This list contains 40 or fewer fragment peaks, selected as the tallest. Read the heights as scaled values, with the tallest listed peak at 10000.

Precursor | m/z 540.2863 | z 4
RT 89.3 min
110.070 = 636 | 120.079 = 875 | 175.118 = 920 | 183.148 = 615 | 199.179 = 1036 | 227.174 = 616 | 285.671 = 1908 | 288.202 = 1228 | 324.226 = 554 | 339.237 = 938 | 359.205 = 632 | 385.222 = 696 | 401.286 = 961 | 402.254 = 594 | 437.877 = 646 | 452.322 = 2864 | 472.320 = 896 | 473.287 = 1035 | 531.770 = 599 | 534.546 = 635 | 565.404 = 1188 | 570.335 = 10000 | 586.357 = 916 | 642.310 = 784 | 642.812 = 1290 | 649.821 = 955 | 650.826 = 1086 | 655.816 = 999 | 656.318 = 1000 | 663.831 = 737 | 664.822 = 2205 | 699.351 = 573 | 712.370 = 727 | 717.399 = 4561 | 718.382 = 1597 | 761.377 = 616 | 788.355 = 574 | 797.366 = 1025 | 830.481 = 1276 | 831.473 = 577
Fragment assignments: 175.118 y1 +R | 288.202 y2 +L | 473.287 y4 +AN | 570.335 y5 +P | 285.671 y5^2 | 717.399 y6 +F | 359.205 y6^2 | 830.481 y7 +I | 797.366 y14^2 | 339.237 b3 +KPI | 452.322 b4 +L | 565.404 b5 +I | 664.822 b12^2 | 385.222 y3-NH3 | 788.355 y14-H2O^2 | 655.816 b12-H2O^2 | 656.318 b12-NH3^2 | 199.179 int. IL-CO | 227.174 int. IL | 324.226 int. PIL | 110.070 immonium H | 120.079 immonium F
ID: KPILISAAEEDHIFPANLR with an aluminium ion in place of three protons (+23.958 Da); the site is not settled
How sure: high

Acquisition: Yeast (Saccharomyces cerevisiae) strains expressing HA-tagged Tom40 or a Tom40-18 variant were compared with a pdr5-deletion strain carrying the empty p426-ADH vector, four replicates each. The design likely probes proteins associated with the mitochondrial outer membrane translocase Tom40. Recorded for this sample: organism: Saccharomyces cerevisiae. Digestion of the proteins employed trypsin. The fragmentation method was HCD.